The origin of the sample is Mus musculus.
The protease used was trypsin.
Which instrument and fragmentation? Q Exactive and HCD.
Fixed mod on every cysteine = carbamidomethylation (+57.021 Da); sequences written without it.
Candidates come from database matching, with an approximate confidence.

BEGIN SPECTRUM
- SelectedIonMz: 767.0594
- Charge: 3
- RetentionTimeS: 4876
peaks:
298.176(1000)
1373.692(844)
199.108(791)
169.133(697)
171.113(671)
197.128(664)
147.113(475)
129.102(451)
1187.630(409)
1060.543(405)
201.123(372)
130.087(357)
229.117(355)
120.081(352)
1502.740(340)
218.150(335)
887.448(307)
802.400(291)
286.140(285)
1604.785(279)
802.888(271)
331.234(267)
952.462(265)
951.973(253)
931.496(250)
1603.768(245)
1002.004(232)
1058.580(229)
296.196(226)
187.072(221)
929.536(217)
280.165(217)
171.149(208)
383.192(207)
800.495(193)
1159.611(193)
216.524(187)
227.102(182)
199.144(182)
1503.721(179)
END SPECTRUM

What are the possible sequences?
- TPVVEGLTEGEEEELRAELAK	99%

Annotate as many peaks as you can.
  129.102 y1-H2O
  130.087 y1-NH3
  147.113 y1
  169.133 internal PV-CO
  171.113 a2
  171.149 internal VV-CO
  187.072 internal EG
  197.128 internal PV
  199.108 b2
  199.144 internal VV
  201.123 y2-NH3
  218.150 y2
  229.117 internal VE
  280.165 b3-H2O
  286.140 internal VEG
  296.196 internal PVV
  298.176 b3
  331.234 y3
  800.495 y7
  802.400 y14^2+
  887.448 y16^2+
  929.536 y8
  951.973 y17^2+
  1058.580 y9
  1187.630 y10
  1373.692 y12
  1502.740 y13
  1603.768 y14
  1604.785 y14 isotope

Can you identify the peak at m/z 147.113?
What appears at m/z 147.113 is y1, namely the last residue (K), charge 1+.